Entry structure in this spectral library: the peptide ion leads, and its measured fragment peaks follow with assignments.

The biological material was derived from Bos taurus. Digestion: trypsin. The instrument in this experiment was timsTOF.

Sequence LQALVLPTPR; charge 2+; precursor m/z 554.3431
[
300.760 : 18
316.945 : 20
351.744 : 8
358.075 : 22
376.748 : 25
377.142 : 23
381.249 : 23
390.720 : 16
390.767 : 13
395.228 : 34
398.281 : 21
402.003 : 3
417.737 : 18
422.675 : 21
430.769 : 22
434.240 : 35
443.220 : 13
450.243 : 26
455.731 : 12
458.676 : 10
459.706 : 32
464.222 : 27
467.754 : 18
470.270 : 39 <y4>
477.711 : 15
499.323 : 21
504.224 : 27
507.218 : 16
518.677 : 20
520.292 : 19
525.336 : 8 <b5>
550.248 : 18
557.425 : 14
583.354 : 86 <y5>
587.542 : 9
638.303 : 16
638.390 : 16
665.288 : 15
666.285 : 23
682.364 : 17
682.419 : 63 <y6>
684.310 : 5
794.295 : 13
795.497 : 58 <y7>
797.392 : 13
797.512 : 21
823.441 : 16
864.230 : 11
866.517 : 14
866.539 : 100 <y8>
866.637 : 25
978.575 : 32
994.601 : 8 <y9>
1005.562 : 14
1175.554 : 19
]
How sure: almost certain, 99%